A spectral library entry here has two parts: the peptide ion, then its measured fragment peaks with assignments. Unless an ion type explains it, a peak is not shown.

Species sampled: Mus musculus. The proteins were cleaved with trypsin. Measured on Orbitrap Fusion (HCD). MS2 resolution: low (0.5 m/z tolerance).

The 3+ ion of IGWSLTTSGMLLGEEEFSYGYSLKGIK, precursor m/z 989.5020
(120.2 191) [imm F] (129.2 331) [y1-H2O+] (136.1 288) [imm Y] (159.1 928) [imm W] (317.2 174) [y3+] (357.2 135) [b3+] (426.3 246) [b4-H2O+] (444.3 440) [b4+]
(529.3 167) [a5+] (557.4 158) [b5+] (558.4 202) [y5+] (645.5 145) [y6+] (658.4 132) [b6+] (761.3 130) [y13++] (808.5 261) [y7+] (809.5 158) [y7+ isotope]
(854.1 170) [y15++] (865.5 351) [y8+] (866.5 158) [y8+ isotope] (910.6 239) [y16++] (1028.7 217) [y9+] (1061.3 369) [y19++] (1104.8 568) [y20++] (1115.7 466) [y10+]
(1155.0 507) [y21++] (1205.9 999) [y22++] (1261.9 287) [b23++] (1262.7 560) [y11+] (1305.9 550) [y24++] (1391.7 138) [y12+]
Assignment confidence: very strong

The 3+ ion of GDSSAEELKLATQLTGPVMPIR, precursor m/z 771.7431
(173.1 125) [b2+] (175.1 153) [y1+] (356.9 426) [y6++] (368.3 92) [y3-NH3+] (385.3 352) [y3+] (386.4 92) [y3+ isotope] (400.2 92) [b5-H2O+] (516.3 196) [y4+]
(517.3 69) [y4+ isotope] (542.4 101) [b11-H2O++] (615.4 145) [y5+] (666.1 133) [b13++] (676.2 139) [b7+] (712.5 519) [y6+] (769.5 917) [y7+] (870.5 999) [y8+]
(871.5 382) [y8+ isotope] (948.6 173) [y17++] (966.6 109) [y9-NH3+] (983.7 362) [y9+] (984.6 235) [y9+ isotope] (1027.9 95) [y19++] (1030.5 135) [b10+] (1101.5 115) [b11+]
(1102.7 70) [b11+ isotope] (1111.7 98) [y10+] (1184.6 76) [b12-H2O+] (1202.6 116) [b12+] (1212.7 70) [y11+] (1283.7 76) [y12+] (1330.7 119) [b13+]
Assignment confidence: very strong

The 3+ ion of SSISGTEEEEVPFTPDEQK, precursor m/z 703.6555
(129.1 145) [y1-H2O+] (147.1 77) [y1+] (175.1 83) [b2+] (270.1 99) [b3-H2O+] (357.2 275) [b4-H2O+] (375.2 88) [b4+] (404.2 52) [y3+] (481.4 622) [y8++]
(530.9 64) [y9++] (616.3 420) [y5+] (617.3 169) [y5+ isotope] (644.4 66) [b7-H2O+] (699.3 78) [y6-H2O+] (717.4 324) [y6+] (718.4 95) [y6+ isotope] (846.4 55) [y7-H2O+]
(864.4 198) [y7+] (865.4 106) [y7+ isotope] (902.4 91) [b9-H2O+ or y16-H2O++] (920.5 85) [b9+] (944.5 101) [y8-NH3+] (961.5 999) [y8+] (962.5 450) [y8+ isotope] (1031.4 123) [b10-H2O+]
(1032.5 46) [b10-H2O+ isotope] (1049.4 134) [b10+] (1050.5 66) [b10+ isotope] (1060.5 39) [y9+] (1130.5 45) [b11-H2O+] (1148.5 47) [b11+] (1149.6 35) [b11+ isotope] (1189.5 36) [y10+]
(1318.7 14) [y11+]
Assignment confidence: very strong